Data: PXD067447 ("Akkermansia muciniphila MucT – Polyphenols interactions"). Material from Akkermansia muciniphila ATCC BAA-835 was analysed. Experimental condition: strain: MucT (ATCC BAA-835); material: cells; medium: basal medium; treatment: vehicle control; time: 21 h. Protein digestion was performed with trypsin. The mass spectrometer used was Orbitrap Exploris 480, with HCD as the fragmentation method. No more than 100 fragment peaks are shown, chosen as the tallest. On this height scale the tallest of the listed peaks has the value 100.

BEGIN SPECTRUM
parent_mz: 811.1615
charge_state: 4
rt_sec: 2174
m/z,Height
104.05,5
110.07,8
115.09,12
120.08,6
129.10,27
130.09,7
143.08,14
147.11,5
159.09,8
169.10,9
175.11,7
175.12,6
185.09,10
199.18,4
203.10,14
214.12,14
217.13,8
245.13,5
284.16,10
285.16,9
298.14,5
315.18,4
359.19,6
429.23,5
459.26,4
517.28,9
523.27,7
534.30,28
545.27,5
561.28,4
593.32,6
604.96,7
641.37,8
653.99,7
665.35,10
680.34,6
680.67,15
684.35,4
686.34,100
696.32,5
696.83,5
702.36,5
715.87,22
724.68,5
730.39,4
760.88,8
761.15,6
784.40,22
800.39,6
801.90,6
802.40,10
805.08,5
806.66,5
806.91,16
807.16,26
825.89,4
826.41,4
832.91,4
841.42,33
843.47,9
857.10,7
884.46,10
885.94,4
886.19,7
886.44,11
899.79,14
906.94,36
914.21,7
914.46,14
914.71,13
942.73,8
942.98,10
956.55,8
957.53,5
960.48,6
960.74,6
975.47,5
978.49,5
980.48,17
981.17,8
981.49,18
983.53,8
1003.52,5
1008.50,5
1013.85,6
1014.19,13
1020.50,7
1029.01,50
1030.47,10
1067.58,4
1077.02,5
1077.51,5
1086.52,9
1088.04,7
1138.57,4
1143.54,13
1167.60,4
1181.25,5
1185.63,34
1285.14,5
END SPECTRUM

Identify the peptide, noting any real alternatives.
1. TTVGWKGLINDPFMNHTFDINRGLHMAR (secure, 99%)

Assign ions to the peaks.
m/z 104.05: M immonium
m/z 110.07: H immonium
m/z 120.08: F immonium
m/z 159.09: W immonium
m/z 175.11: a2
m/z 175.12: y1
m/z 185.09: b2-18
m/z 203.10: b2
m/z 217.13: internal PF-28
m/z 245.13: internal PF
m/z 284.16: b3-18
m/z 315.18: internal WK
m/z 359.19: b4
m/z 517.28: a5
m/z 523.27: y13^3
m/z 534.30: y9^2
m/z 545.27: b5
m/z 561.28: y14^3
m/z 593.32: b11^2
m/z 604.96: y15^3
m/z 653.99: y16^3
m/z 665.35: y11^2
m/z 686.34: y17^3
m/z 715.87: y12^2
m/z 724.68: y18^3
m/z 730.39: b7
m/z 784.40: y13^2
m/z 800.39: y20^3
m/z 806.66: p-18^4
m/z 806.91: p-17^4
m/z 807.16: p-17^4 isotope
m/z 832.91: y14-17^2
m/z 841.42: y14^2
m/z 843.47: b8
m/z 857.10: y22^3
m/z 899.79: y23^3
m/z 906.94: y15^2
m/z 956.55: b9
m/z 980.48: y16^2
m/z 1013.85: y26^3
m/z 1014.19: y26^3 isotope
m/z 1020.50: y17-17^2
m/z 1029.01: y17^2
m/z 1077.51: y18-18^2
m/z 1086.52: y18^2
m/z 1143.54: y19^2
m/z 1185.63: b11
m/z 1285.14: y22^2

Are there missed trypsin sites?
2; cleavage was missed after K6 and R22.